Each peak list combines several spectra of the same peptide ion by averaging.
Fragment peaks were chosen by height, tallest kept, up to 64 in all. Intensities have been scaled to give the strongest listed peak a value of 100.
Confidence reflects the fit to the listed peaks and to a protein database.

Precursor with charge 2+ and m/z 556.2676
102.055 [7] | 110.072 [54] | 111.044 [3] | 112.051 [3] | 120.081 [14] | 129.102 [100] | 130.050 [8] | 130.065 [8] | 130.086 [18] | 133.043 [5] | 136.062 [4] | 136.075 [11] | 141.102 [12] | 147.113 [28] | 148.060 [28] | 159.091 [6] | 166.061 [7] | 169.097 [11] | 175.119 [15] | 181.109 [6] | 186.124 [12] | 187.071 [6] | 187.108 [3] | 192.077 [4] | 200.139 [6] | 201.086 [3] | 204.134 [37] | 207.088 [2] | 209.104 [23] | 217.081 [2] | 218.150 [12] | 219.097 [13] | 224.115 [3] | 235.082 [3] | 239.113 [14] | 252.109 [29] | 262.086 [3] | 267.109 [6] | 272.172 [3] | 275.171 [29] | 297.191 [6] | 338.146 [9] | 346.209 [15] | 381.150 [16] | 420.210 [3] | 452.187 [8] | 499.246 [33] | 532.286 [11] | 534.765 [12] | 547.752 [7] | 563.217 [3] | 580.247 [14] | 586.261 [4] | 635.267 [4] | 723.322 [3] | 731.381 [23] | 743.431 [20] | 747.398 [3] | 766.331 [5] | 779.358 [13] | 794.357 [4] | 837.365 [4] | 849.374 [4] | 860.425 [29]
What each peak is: 147.113 -> y1, 204.134 -> y2, 275.171 -> y3, 346.209 -> y4, 532.286 -> y5, 731.381 -> y7, 860.425 -> y8, 499.246 -> y9^2, 252.109 -> b2, 381.150 -> b3, 452.187 -> b4, 580.247 -> b5, 766.331 -> b6, 837.365 -> b7, 129.102 -> y1-18, 130.086 -> y1-17, 186.124 -> y2-18, 187.108 -> y2-17, 563.217 -> b5-17, 224.115 -> a2, 547.752 -> prec-17^2, 201.086 -> EA internal, 239.113 -> HE-28 internal, 267.109 -> HE internal, 338.146 -> HEA internal, 102.055 -> imm E, 110.072 -> imm H, 159.091 -> imm W
Peptide: (carb)-AHEAQWAAGK
Est. probability: 0.99
Alternative assignments: none close
Mods: carbamylation on the N-terminus; Intensity explained: 65%; Protein: Hydrogenase-1 large chain (hyaB, P0ACD8); Species: Escherichia coli

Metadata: Source organism: Escherichia coli. The fragmentation method was HCD.